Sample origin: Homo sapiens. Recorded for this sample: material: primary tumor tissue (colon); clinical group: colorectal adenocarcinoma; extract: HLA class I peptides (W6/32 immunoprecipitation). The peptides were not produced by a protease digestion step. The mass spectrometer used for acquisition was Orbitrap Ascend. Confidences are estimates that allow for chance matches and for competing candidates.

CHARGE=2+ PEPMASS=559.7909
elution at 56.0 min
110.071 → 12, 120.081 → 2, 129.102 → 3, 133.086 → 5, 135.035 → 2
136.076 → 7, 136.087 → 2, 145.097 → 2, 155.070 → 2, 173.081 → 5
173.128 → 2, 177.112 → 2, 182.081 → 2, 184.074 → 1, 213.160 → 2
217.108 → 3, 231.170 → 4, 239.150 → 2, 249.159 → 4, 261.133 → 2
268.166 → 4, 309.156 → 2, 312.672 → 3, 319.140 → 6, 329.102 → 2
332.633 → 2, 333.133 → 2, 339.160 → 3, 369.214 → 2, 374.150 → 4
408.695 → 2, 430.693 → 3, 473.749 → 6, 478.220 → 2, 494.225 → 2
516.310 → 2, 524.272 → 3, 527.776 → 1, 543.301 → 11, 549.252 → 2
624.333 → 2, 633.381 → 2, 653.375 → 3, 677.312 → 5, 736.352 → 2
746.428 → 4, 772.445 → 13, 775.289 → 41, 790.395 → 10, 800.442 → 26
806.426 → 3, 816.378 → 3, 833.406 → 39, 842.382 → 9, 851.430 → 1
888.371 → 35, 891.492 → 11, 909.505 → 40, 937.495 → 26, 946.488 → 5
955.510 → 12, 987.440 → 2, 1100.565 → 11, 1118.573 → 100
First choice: ATLPRNFHY
Conf.: almost certain
Modified residues: none | Monoisotopic mass: 1117.5669 Da | Precursor error: +0.3 ppm | Explained intensity: 57% | Bond coverage: 7 of 8 | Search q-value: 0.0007 | Stretches of unproven order: R5-N6
Explained peaks: 110.071 immonium H, 120.081 immonium F, 136.076 immonium Y, 145.097 a2, 182.081 y1, 268.166 b3-H2O, 319.140 y2, 408.695 y6-NH3++, 473.749 y7++, 524.272 y8++, 653.375 b6, 736.352 y5, 772.445 a7, 800.442 b7, 816.378 y6-NH3, 833.406 y6, 909.505 a8, 937.495 b8, 946.488 y7, 1118.573 precursor